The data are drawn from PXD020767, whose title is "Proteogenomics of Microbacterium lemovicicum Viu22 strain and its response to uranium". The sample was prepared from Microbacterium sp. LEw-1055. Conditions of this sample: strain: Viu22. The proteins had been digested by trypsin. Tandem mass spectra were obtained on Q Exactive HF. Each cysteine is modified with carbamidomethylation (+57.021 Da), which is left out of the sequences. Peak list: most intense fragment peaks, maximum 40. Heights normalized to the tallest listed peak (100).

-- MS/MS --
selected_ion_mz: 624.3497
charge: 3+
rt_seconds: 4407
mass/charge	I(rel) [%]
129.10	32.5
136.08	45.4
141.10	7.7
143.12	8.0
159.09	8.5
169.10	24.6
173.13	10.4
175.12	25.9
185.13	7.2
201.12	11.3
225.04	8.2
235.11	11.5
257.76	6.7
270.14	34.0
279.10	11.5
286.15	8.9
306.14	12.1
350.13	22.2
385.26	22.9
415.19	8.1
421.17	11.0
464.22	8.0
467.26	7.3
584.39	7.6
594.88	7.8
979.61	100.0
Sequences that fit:
1. SSIADYAALPAVQAKPLR	60%
Peak identities:
136.08 → immonium Y
141.10 → internal PA-CO
169.10 → internal PA
173.13 → internal SI-CO
175.12 → y1+
185.13 → internal IA
201.12 → internal SI
235.11 → internal YA
270.14 → b3-H2O+
279.10 → internal DY
306.14 → internal YAA
350.13 → internal ADY
385.26 → y3+
421.17 → internal ADYA
467.26 → internal PAVQA
584.39 → y5+
979.61 → y9+